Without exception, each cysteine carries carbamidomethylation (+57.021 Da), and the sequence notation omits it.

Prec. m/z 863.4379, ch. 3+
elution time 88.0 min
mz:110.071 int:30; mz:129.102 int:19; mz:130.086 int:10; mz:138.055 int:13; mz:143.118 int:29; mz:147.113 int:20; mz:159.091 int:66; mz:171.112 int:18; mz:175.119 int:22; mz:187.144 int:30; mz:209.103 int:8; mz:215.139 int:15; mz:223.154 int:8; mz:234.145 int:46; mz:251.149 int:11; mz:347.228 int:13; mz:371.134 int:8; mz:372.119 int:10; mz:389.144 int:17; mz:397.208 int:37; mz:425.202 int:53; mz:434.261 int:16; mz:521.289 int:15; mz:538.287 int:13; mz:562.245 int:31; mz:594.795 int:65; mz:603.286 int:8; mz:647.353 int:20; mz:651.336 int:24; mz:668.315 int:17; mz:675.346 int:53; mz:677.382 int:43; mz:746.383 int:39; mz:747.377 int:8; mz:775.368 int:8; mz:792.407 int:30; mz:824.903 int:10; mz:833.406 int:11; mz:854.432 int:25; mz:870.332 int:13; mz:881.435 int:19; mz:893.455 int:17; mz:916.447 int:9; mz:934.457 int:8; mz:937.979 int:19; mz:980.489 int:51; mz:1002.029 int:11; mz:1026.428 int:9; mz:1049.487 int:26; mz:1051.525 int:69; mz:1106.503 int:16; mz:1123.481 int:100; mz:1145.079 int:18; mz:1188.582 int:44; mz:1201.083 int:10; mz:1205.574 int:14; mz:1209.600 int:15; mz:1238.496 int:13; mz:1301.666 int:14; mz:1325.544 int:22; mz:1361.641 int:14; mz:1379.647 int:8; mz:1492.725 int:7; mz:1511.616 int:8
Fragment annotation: 175.12 is y1 | 668.32 is y10(2+) | 775.37 is y12(2+) | 824.90 is y13(2+) | 881.44 is y14(2+) | 937.98 is y15(2+) | 1002.03 is y16(2+) | 1145.08 is y19(2+) | 1209.60 is y20(2+) | 171.11 is b2 | 1201.08 is y20-17(2+) | 143.12 is a2
Assignment: AVEGQTQLLVVDKETDEELCRR
Certainty: fairly confident
Mass error: +0.3 ppm | Share of listed intensity explained: 13% | Bonds covered: 9 of 21 | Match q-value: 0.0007 | Protein: Na(+)/H(+) exchange regulatory cofactor NHE-RF2 (Nherf2, Q9JHL1) | Position in protein: 78-99 | Taxon: Mus musculus | Stretches of unproven order: A1-V2, G4-T6, V11-D12, K13-R21
Likely also present: TLWSDPGVQECYDR, 2+, precursor 863.38. Ions: 215.14 is b2 | 1026.43 is y8 | 1123.48 is y9 | 1325.54 is y11 | 1511.62 is y12

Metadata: The sample originates from Mus musculus. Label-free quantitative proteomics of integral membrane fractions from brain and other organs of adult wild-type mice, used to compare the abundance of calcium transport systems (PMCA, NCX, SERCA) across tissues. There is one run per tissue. Membrane preparations extracted with 100 mM Na2CO3 pH 11, pellets solubilized in ComplexioLyte91, short SDS-PAGE, in-gel tryptic digestion; nanoLC C18 reversed-phase, LTQ Orbitrap XL (also Q Exactive HF-X), label-free quantification. Experimental condition: genotype: wild type; material: lung; extract: integral membrane fraction (carbonate-extracted); time: adult. The proteins were cleaved with trypsin.